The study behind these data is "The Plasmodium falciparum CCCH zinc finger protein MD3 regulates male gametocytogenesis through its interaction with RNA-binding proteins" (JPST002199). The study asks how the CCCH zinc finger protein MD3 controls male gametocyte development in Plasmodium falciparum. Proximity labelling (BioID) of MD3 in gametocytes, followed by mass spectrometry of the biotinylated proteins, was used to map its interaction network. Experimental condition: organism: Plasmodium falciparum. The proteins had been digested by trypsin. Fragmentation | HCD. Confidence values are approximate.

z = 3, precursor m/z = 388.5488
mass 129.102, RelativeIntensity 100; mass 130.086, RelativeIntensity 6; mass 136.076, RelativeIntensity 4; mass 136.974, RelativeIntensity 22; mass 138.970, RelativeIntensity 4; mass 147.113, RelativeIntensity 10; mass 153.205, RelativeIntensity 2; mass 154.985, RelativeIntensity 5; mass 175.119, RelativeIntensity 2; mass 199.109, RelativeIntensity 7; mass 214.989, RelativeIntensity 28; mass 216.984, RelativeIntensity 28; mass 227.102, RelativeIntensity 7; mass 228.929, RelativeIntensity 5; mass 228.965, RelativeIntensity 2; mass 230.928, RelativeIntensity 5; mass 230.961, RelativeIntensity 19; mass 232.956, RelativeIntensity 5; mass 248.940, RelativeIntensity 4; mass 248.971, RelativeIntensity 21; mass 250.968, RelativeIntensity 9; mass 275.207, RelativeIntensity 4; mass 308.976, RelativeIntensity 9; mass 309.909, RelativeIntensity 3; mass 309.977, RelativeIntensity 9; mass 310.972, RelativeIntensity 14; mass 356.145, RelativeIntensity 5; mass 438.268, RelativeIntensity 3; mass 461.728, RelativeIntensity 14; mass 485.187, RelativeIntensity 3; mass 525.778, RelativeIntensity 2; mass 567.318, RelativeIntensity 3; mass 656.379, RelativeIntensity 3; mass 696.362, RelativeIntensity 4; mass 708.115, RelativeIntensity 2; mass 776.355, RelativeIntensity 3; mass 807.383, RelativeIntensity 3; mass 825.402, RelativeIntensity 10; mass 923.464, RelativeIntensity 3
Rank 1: IKPEEEYKK - 0.99
PTMs: none
Elemental formula: C53H86N12O17
Calculated mass: 1162.6234 Da
Bond coverage: 8 of 8
Residues the ladder does not order: none
Ions assigned: y1-H2O at 129.102, y7 2+ at 461.728, y6 at 825.402, y1 at 147.113, y1-NH3 at 130.086, y2 at 275.207, y5 at 696.362, imm(Y) at 136.076, y6-H2O at 807.383, y3 at 438.268, y4 at 567.318, y8 2+ at 525.778